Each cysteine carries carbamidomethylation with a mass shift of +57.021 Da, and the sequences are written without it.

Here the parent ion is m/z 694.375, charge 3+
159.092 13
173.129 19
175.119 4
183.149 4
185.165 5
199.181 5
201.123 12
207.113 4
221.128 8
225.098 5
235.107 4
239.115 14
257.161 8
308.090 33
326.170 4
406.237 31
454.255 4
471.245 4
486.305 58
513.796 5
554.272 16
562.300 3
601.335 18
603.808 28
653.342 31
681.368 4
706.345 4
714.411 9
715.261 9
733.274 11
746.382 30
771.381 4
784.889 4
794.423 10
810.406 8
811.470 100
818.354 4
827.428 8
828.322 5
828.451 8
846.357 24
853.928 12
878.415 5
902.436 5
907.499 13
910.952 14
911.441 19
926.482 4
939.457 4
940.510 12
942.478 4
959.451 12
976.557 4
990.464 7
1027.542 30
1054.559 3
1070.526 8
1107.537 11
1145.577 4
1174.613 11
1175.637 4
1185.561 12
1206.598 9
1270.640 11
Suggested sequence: THNKIEALFSEPLDPLTR (0.99)
PTMs: none; Elemental formula: C93H149N25O29; Bonds covered: 10 of 17; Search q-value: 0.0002
Peak annotations: y1+ (175.119), int FS-CO (207.113), int FS (235.107), b2+ (239.115), int PLD (326.170), y7++ (406.237), b8++ (454.255), y4+ (486.305), b10-H2O++ (562.300), y5+ (601.335), b6-NH3+ (706.345), y6+ (714.411), b7+ (794.423), y7+ (811.470), b8+ (907.499), y8+ (940.510), y9+ (1027.542), b9+ (1054.559), y10+ (1174.613), b11+ (1270.640)

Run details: Recorded for this sample: organism: Ixodes scapularis; material: saliva. Protease: trypsin. For these measurements the instrument was Q Exactive.